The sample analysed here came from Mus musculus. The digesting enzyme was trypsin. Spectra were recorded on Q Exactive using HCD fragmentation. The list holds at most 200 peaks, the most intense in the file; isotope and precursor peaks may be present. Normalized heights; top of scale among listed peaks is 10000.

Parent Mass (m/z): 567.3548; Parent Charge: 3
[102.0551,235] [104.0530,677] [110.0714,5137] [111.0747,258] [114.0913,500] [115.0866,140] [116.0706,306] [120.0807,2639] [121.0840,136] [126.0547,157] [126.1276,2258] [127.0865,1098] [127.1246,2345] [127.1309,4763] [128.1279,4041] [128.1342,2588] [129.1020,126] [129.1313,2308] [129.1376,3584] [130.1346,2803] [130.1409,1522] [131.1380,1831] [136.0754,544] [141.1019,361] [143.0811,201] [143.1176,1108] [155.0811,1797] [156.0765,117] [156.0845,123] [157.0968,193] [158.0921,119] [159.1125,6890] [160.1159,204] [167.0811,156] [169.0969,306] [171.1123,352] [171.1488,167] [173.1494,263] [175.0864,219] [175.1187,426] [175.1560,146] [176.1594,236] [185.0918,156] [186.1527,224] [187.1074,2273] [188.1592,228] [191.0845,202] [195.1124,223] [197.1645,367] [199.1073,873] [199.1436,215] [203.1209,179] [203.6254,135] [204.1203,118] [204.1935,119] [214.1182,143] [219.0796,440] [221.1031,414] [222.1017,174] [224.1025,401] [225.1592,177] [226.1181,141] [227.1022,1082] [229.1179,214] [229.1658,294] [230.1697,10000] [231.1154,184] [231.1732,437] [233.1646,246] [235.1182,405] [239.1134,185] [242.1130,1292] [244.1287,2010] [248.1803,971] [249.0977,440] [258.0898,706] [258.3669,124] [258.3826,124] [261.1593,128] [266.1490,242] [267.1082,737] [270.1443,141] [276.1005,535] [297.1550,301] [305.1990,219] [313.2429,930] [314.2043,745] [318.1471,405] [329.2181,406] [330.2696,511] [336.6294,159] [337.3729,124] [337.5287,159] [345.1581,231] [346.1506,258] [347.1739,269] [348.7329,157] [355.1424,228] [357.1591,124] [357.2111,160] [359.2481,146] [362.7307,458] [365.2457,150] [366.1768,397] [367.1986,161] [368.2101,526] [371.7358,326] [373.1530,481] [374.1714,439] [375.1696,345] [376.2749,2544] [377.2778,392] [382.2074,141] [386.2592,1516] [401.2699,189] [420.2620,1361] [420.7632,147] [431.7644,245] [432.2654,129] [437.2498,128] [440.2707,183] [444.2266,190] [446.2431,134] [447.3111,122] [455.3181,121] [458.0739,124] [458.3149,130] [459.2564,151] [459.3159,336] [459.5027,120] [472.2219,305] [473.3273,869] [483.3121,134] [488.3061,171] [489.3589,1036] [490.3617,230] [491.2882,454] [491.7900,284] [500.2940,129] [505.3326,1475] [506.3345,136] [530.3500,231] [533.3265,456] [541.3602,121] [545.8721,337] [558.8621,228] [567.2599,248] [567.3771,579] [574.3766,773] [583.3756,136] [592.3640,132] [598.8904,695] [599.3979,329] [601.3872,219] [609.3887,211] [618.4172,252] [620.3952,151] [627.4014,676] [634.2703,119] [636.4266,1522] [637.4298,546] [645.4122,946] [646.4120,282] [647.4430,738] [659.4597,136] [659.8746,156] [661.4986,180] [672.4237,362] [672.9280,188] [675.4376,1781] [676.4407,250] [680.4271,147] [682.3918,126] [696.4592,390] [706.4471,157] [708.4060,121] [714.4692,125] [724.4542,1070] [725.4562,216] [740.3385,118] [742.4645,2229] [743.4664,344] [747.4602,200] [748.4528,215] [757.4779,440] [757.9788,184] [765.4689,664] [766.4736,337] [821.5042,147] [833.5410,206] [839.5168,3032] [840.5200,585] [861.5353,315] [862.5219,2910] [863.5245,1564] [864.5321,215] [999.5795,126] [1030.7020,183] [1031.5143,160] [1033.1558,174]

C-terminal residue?
Proline, P.

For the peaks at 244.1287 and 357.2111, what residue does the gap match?
Peak-to-peak difference 113.0824; matches leucine or isoleucine (L/I), residue mass 113.0841.

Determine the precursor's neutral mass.
Applying (m/z − 1.00728) × 3 yields 1699.043 Da.

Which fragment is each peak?
y1+ (116.0706), imm. F (120.0807), imm. F iso1 (121.0840), reporter (126.1276), reporter (127.1246), reporter (127.1309), reporter (128.1279), reporter (128.1342), reporter (129.1313), reporter (129.1376), reporter (130.1346), reporter (130.1409), reporter (131.1380), a2+ (159.1125), a2+ iso1 (160.1159), b2-H2O+ (169.0969), b2+ (187.1074), b3-H2O+ (226.1181), cleaved tag (230.1697), cleaved tag iso1 (231.1732), b3+ (244.1287), internal-PPA (266.1490), internal-PAT (270.1443), y4-H2O++ (314.2043), a4+ (329.2181), b4+ (357.2111), y5-H2O++ (362.7307), internal-PPAT (367.1986), y5++ (371.7358), y6++ (420.2620), y6++ iso1 (420.7632), y2-H2O+ (455.3181), y2+ (473.3273), internal-ATK[TMT6plex] (530.3500), y3+ (574.3766), y7++ (598.8904), internal-LFK[TMT6plex] (618.4172), y4-H2O+ (627.4014), y4+ (645.4122), y4+ iso1 (646.4120), y8++ (672.4237), y8++ iso1 (672.9280), internal-GLFK[TMT6plex] (675.4376), internal-GLFK[TMT6plex] iso1 (676.4407), y5-H2O+ (724.4542), y5-H2O+ iso1 (725.4562), y5+ (742.4645), y5+ iso1 (743.4664), y10++ (757.4779), y10++ iso1 (757.9788), y6-H2O+ (821.5042), a6+ (833.5410), y6+ (839.5168), y6+ iso1 (840.5200), b6+ (861.5353)

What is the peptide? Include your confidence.
SVGLFK[TMT6plex]PPATK[TMT6plex]P
Estimated confidence: 0.99

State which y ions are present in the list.
y1, y2, y3, y4, y5, y6, y7, y8 and y10.

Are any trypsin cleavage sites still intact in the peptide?
Zero missed sites.